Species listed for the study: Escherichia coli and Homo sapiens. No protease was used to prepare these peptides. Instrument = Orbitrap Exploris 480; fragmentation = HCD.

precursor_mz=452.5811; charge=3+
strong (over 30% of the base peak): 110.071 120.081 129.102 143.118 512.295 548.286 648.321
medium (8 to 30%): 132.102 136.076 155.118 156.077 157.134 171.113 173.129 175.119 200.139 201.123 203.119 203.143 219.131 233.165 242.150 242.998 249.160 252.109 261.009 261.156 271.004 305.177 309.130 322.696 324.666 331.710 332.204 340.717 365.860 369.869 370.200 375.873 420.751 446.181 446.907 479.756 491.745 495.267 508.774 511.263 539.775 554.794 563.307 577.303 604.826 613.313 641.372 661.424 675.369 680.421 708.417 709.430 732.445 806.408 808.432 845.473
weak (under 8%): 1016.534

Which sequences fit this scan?
QLRNPVHNGHAL (prob. 0.98)

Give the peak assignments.
immonium H 110.071
y_1 132.102
b_2 242.150
b_5^2+ 305.177
HNG internal 309.130
y_6^2+ 324.666
p-17^3+ 446.907
b_4-17 495.267
b_9^2+ 508.774
y_5 511.263
b_4 512.295
b_10^2+ 577.303
y_6 648.321
a_6 680.421
b_6 708.417
b_7 845.473
b_9 1016.534

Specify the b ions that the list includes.
b2, b4, b5, b6, b7, b9 and b10.

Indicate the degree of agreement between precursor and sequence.
That is an error of -0.3 ppm, since the calculated m/z is 452.5812.

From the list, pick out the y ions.
y1, y5 and y6.

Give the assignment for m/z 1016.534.
What appears at m/z 1016.534 is b_9, namely the first 9 residues (QLRNPVHNG), charge 1+.